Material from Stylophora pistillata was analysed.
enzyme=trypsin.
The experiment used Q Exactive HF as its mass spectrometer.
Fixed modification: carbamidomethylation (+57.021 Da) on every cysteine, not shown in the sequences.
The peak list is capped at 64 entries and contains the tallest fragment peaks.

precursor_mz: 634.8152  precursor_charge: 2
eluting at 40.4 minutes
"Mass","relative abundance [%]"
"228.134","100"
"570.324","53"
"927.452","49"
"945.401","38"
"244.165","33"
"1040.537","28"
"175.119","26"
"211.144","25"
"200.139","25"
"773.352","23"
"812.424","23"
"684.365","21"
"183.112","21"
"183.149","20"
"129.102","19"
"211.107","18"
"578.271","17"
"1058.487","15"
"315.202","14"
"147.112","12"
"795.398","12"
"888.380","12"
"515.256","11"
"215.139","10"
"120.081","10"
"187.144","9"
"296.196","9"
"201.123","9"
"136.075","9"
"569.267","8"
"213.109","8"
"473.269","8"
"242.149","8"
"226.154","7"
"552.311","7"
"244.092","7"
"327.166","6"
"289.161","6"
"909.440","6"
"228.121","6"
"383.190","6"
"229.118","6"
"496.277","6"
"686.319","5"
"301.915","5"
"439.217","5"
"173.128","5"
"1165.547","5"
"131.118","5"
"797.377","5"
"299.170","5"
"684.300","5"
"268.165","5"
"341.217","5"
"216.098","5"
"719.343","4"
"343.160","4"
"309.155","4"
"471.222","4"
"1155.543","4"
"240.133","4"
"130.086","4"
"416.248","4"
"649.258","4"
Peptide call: LPLGDSGNPENR [0.99]
Molecular formula: C52H85N17O20; Bond coverage: 9 of 11; Source protein: Collagen alpha-4(VI) chain (Col6a4, A0A2B4RH85); Taxon: Stylophora pistillata; Neutral mass: 1267.616 Da; Order not shown by the fragments: G7-N8, P9-E10
Ions assigned: y1 (175.119); y2 (289.161); y4 (515.256); y6 (686.319); y7 (773.352); y8 (888.380); y9 (945.401); y10 (1058.487); y11 (1155.543); y11^2 (578.271); b2 (211.144); b5 (496.277); y11-H2O^2 (569.267); a2 (183.149); internal PLG (268.165); internal PLGD (383.190)
Probably mixed in: LNIDQNPGTAPK (2+, m/z 634.34): y1 (147.112); b2 (228.134); y2 (244.165); y3 (315.202); b3 (341.217); y4 (416.248); y5 (473.269); y6 (570.324); y7 (684.365); b7 (795.398); y8 (812.424); y9 (927.452); y10 (1040.537)